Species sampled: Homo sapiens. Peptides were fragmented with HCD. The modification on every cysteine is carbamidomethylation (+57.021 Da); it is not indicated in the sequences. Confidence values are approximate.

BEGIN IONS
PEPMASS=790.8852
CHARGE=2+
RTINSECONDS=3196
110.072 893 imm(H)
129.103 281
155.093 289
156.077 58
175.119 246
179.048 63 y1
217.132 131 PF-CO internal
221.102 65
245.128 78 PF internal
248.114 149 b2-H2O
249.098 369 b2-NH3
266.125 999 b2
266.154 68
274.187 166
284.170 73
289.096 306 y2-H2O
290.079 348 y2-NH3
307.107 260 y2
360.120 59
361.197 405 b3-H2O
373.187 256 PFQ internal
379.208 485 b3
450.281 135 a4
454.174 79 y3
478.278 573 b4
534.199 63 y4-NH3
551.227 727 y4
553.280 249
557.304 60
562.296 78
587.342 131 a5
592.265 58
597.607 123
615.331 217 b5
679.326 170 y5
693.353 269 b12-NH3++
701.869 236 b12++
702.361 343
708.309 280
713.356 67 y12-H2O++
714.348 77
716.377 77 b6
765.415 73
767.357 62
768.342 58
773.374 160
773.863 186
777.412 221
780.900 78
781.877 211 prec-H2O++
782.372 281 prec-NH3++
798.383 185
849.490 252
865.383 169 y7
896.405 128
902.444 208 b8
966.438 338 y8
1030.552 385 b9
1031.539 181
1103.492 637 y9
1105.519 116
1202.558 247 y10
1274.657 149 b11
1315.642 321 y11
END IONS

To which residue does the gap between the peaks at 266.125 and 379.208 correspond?
Taking the difference yields 113.083, in agreement with leucine or isoleucine (L/I), residue mass 113.084.

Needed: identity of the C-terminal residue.
The residue is cysteine (C).

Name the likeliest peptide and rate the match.
#1 HQLVHTGEKPFQC, firm, 99%

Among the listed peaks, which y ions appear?
y1, y2, y3, y4, y5, y7, y8, y9, y10 and y11.

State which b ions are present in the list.
b2, b3, b4, b5, b6, b8, b9, b11 and b12.

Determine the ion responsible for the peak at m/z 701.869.
That peak, m/z 701.869, is b12++: the first 12 residues (HQLVHTGEKPFQ), charge 2+.